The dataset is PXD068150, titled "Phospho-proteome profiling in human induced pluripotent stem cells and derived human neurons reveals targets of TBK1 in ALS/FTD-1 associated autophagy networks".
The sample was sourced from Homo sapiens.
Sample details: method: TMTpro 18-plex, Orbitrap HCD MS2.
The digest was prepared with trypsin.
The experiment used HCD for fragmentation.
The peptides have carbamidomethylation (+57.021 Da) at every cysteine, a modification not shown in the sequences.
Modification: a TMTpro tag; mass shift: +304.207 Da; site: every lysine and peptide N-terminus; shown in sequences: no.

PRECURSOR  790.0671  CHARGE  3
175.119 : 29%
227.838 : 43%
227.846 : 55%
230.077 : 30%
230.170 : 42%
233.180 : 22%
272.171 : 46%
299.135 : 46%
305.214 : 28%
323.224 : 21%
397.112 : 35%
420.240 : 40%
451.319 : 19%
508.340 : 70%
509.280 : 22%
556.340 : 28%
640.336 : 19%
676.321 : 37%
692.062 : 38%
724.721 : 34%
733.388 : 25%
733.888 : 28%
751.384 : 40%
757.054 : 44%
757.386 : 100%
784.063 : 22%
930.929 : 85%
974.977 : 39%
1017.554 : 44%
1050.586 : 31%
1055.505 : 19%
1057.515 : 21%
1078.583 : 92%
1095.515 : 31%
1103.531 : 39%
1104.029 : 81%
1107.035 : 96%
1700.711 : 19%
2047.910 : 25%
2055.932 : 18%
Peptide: DSQSASGEERPPEADGK
Certainty: 90%
Monoisotopic mass: 2367.1799 Da
Intensity explained: 25%
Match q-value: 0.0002
Protein: Protein PRRC2A (PRRC2A, P48634)
Protein's organism: Homo sapiens
Precursor neutral mass: 2367.179 Da
Order taken from the database: S2-R10, P11-D15
Annotation:
  305.214 cleaved tag
  420.240 b1
  451.319 y1
  508.340 y2
  509.280 y7(2+)
  676.321 b10(2+)
  784.063 parent-18(3+)
  930.929 b15(2+)
  974.977 y16(2+)
  1017.554 y7